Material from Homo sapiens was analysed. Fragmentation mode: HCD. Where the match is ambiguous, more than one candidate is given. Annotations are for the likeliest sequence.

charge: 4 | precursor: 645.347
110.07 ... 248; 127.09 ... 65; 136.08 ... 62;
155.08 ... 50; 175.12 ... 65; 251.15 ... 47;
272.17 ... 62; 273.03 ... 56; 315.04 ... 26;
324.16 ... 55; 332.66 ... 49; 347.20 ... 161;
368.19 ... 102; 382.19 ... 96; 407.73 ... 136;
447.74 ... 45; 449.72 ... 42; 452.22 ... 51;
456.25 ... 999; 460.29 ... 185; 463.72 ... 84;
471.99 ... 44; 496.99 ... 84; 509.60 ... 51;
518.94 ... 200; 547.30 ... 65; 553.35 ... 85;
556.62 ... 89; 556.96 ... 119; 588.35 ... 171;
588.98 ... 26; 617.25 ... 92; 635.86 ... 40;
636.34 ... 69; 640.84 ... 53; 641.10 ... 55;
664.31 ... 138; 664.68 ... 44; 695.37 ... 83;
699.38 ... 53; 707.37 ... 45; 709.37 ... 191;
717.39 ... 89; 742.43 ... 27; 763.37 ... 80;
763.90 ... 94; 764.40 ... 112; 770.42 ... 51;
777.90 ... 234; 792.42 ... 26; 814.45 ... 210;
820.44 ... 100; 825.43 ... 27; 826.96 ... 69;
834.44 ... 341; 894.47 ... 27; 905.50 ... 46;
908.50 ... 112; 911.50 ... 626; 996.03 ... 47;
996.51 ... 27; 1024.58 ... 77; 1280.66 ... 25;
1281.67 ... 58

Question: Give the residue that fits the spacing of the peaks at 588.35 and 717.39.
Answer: Spacing 129.04 -> glutamate (E), residue mass 129.04.

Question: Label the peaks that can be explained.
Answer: 175.12 (y1+ +R) | 347.20 (y3+ +AT) | 460.29 (y4+ +L) | 588.35 (y5+ +Q) | 717.39 (y6+ +E) | 814.45 (y7+ +P) | 407.73 (y7++) | 911.50 (y8+ +P) | 456.25 (y8++) | 1024.58 (y9+ +L) | 770.42 (y13++) | 826.96 (y14++ +L) | 908.50 (y15++ +Y) | 155.08 (b2+ +GP) | 664.31 (b6+) | 332.66 (b6++) | 763.37 (b7+ +V) | 382.19 (b7++) | 463.72 (b8++ +Y) | 1280.66 (b11+ +LQL) | 640.84 (b11++) | 709.37 (b12++ +H) | 777.90 (b13++ +H) | 518.94 (b13+++) | 834.44 (b14++ +L) | 556.62 (b14+++) | 588.98 (b15+++ +P) | 996.03 (b17++ +PE) | 699.38 (y6-H2O+) | 894.47 (y8-NH3+) | 447.74 (y8-NH3++) | 1281.67 (y11-NH3+) | 825.43 (b14-H2O++) | 127.09 (a2+) | 641.10 (prec-NH3++++) | 251.15 (internal LH) | 324.16 (internal PPE) | 452.22 (internal PPEQ) | 110.07 (H immonium) | 136.08 (Y immonium) | 556.96 (b14+++ isotope)

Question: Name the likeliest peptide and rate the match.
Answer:
1. GPEKDHVYLQLHHLPPEQLATR: 99%

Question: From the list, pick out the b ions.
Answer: b2, b6, b7, b8, b11, b12, b13, b14, b15 and b17.

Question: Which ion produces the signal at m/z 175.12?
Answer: The ion observed at m/z 175.12 is y1+. It represents the last residue (R), charge 1+.

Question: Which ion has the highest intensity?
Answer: The peak at m/z 456.25 is y8++: the last 8 residues (PPEQLATR), charge 2+.

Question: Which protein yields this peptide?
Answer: Succinate dehydrogenase [ubiquinone] flavoprotein subunit, mitochondrial (SDHA, P31040), residues 358 to 379.